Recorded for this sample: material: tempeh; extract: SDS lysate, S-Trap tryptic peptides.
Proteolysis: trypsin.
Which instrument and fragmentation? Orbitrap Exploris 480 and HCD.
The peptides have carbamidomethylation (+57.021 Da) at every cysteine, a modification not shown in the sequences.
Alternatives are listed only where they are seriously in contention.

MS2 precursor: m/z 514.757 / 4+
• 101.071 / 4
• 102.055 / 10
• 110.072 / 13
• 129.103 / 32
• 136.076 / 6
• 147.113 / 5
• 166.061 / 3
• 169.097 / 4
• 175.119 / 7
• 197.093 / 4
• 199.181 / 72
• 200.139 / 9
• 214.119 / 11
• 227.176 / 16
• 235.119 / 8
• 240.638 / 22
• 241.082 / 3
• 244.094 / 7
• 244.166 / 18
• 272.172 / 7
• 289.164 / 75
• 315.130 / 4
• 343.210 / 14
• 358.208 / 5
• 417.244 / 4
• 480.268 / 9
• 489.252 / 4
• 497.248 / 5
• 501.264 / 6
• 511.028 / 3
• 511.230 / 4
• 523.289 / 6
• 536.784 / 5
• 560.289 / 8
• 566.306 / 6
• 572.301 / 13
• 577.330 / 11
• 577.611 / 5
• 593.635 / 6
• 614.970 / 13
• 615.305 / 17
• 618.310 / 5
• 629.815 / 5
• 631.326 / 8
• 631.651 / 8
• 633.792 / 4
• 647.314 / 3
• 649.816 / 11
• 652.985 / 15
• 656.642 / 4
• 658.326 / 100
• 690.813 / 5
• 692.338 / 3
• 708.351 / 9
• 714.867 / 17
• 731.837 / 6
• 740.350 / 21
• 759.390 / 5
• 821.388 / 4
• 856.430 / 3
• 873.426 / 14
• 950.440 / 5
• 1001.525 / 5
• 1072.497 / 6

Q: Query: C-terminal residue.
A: Arginine, symbol R.

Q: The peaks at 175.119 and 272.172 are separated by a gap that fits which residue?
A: Difference 97.053, in line with proline (P) (residue mass 97.053).

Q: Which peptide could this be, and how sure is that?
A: VNLERPM(+15.99)HLEEDPHAPR
Estimated probability: 99%
Alternative assignments: none in contention

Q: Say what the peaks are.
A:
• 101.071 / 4 unassigned
• 102.055 / 10 imm. E
• 110.072 / 13 imm. H
• 129.103 / 32 unassigned
• 136.076 / 6 unassigned
• 147.113 / 5 unassigned
• 166.061 / 3 unassigned
• 169.097 / 4 unassigned
• 175.119 / 7 y1
• 197.093 / 4 b2-NH3
• 199.181 / 72 unassigned
• 200.139 / 9 unassigned
• 214.119 / 11 b2
• 227.176 / 16 unassigned
• 235.119 / 8 unassigned
• 240.638 / 22 y4²⁺
• 241.082 / 3 unassigned
• 244.094 / 7 unassigned
• 244.166 / 18 unassigned
• 272.172 / 7 y2
• 289.164 / 75 y5²⁺
• 315.130 / 4 unassigned
• 343.210 / 14 y3
• 358.208 / 5 unassigned
• 417.244 / 4 unassigned
• 480.268 / 9 y4
• 489.252 / 4 unassigned
• 497.248 / 5 b8²⁺
• 501.264 / 6 unassigned
• 511.028 / 3 unassigned
• 511.230 / 4 unassigned
• 523.289 / 6 unassigned
• 536.784 / 5 unassigned
• 560.289 / 8 y5-NH3
• 566.306 / 6 unassigned
• 572.301 / 13 unassigned
• 577.330 / 11 unassigned
• 577.611 / 5 unassigned
• 593.635 / 6 unassigned
• 614.970 / 13 y15³⁺
• 615.305 / 17 y15³⁺+i
• 618.310 / 5 b10²⁺
• 629.815 / 5 unassigned
• 631.326 / 8 unassigned
• 631.651 / 8 unassigned
• 633.792 / 4 unassigned
• 647.314 / 3 unassigned
• 649.816 / 11 unassigned
• 652.985 / 15 y16³⁺
• 656.642 / 4 unassigned
• 658.326 / 100 unassigned
• 690.813 / 5 unassigned
• 692.338 / 3 unassigned
• 708.351 / 9 unassigned
• 714.867 / 17 unassigned
• 731.837 / 6 b12-NH3²⁺
• 740.350 / 21 b12²⁺
• 759.390 / 5 unassigned
• 821.388 / 4 y7
• 856.430 / 3 b7
• 873.426 / 14 unassigned
• 950.440 / 5 y8
• 1001.525 / 5 unassigned
• 1072.497 / 6 unassigned